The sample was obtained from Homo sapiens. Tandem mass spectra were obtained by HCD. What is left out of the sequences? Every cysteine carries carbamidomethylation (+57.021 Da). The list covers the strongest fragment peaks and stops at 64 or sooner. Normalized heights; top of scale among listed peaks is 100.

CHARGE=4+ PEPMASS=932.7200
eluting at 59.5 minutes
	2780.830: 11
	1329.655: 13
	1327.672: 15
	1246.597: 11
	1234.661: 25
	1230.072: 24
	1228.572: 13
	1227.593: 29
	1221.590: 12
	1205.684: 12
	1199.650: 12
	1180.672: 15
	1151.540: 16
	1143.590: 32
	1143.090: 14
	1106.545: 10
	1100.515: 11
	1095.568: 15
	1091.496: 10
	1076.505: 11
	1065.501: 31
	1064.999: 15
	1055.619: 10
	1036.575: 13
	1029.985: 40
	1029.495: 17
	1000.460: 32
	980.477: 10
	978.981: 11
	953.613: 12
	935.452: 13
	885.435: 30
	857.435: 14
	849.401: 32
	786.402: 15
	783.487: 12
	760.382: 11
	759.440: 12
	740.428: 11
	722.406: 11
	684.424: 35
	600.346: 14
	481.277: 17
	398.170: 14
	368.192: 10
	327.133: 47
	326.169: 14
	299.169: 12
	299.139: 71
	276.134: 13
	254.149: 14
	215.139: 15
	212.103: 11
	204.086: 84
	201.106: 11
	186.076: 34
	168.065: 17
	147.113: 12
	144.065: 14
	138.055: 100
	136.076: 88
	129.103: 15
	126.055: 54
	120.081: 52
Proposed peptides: {"(carb)-TSGLGQNALGLTLGTTAATSTAGNEGLGGIDFSSSSDKK": "90%"}
Mods: carbamylation on the N-terminus
Elemental formula: C154H255N45O62
Calculated monoisotopic mass: 3726.8184 Da
Precursor mass error: +8.7 ppm
Explained intensity: 25%
Observed mass: 3726.851 Da
Order not fixed by the main ion series: T1-L9, G10-L13, G14-T16, T19-S20, T21-A22, G23-L27, G28-I30, D31-S33, S34-K38
Peak identities:
  120.081 immonium F
  129.103 y1-H2O
  147.113 y1
  299.169 internal LGQ
  326.169 y6++
  849.401 y17++
  885.435 b9
  935.452 y19++
  1000.460 y9
  1029.495 y21++
  1064.999 y22++
  1065.501 y22++ M+1
  1091.496 y23-H2O++
  1100.515 y23++
  1221.590 y26-NH3++
  1227.593 y12
  1230.072 y26++